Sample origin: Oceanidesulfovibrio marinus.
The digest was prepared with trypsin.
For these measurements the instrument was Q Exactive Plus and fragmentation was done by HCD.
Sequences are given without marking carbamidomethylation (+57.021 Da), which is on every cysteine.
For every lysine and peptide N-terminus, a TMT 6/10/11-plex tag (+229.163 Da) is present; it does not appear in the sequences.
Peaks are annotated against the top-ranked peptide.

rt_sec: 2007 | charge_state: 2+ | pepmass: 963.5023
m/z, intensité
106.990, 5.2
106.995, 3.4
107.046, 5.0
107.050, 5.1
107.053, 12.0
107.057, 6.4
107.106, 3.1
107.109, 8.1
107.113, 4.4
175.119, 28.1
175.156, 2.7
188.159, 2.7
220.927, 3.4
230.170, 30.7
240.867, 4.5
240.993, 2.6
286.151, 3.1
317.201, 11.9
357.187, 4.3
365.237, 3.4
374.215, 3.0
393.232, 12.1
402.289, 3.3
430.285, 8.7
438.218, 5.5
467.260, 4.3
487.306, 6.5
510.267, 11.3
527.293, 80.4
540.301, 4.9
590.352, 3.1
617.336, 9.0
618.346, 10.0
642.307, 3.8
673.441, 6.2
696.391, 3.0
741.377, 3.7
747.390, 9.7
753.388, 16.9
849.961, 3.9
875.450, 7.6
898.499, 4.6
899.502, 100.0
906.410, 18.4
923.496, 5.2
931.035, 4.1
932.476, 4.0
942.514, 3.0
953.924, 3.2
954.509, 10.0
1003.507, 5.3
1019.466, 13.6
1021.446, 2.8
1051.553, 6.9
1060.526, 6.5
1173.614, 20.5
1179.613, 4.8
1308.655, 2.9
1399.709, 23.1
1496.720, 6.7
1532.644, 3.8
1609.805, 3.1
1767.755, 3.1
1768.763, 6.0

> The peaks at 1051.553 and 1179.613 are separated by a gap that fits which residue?
Subtraction gives 128.060, which matches the residue mass of glutamine (Q) (128.059).

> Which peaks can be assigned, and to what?
175.119	y_1 +R
527.293	y_5
753.388	y_7 +PE
923.496	y_9 +GL
1051.553	y_11 +GA
1179.613	y_12 +Q
1308.655	y_13 +E
1496.720	y_15 +GM
1609.805	y_16 +L
317.201	b_1 +S
430.285	b_2 +L
487.306	b_3 +G
618.346	b_4 +M
747.390	b_5 +E
875.450	b_6 +Q
932.476	b_7 +G
1003.507	b_8 +A
1060.526	b_9 +G
1173.614	b_10 +L
1399.709	b_12 +PE
510.267	y_5-NH3
402.289	a_2
590.352	a_4
230.170	intact tag

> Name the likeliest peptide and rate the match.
{"SLGMEQGAGLPEPPSAR": "99%"}

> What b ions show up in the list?
b1, b2, b3, b4, b5, b6, b7, b8, b9, b10 and b12.

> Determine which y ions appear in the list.
y1, y5, y7, y9, y11, y12, y13, y15 and y16.